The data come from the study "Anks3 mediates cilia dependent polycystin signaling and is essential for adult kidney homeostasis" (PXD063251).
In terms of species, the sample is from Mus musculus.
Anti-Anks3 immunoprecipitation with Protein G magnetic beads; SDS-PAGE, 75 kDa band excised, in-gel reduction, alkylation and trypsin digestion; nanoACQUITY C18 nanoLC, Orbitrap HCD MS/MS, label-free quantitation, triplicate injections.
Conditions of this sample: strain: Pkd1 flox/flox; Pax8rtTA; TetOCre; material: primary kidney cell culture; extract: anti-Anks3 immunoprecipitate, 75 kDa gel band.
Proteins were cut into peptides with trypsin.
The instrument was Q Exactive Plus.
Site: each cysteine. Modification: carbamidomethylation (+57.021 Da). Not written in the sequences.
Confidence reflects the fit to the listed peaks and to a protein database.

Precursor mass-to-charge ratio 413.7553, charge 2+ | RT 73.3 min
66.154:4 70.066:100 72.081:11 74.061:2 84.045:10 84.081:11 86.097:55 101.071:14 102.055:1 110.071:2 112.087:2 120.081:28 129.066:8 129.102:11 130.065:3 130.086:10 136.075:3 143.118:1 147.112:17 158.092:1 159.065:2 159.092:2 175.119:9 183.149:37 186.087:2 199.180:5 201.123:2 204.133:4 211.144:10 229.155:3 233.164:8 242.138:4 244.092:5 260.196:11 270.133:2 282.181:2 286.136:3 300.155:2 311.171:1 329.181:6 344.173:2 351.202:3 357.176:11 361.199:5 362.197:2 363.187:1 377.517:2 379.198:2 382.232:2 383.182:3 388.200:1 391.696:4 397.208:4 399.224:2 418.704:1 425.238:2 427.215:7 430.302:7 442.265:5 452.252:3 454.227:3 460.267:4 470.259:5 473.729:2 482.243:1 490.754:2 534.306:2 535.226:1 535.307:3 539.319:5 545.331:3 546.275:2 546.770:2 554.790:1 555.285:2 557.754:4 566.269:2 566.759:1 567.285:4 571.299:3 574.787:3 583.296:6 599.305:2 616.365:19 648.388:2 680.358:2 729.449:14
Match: PLADGLIK, 99%
Mass error: +0.1 ppm | Organism: Mus musculus | Order not fixed by the main ion series: none
Identified fragments:
* 147.112 = y1
* 260.196 = y2
* 430.302 = y4
* 545.331 = y5
* 616.365 = y6
* 729.449 = y7
* 211.144 = b2
* 282.181 = b3
* 397.208 = b4
* 454.227 = b5
* 129.102 = y1-H2O
* 130.086 = y1-NH3
* 379.198 = b4-H2O
* 183.149 = a2
* 244.092 = internal ADG
* 300.155 = internal LAD
* 357.176 = internal LADG
* 399.224 = internal DGLI
* 70.066 = immonium P
* 84.081 = immonium K-NH3
* 86.097 = immonium L/I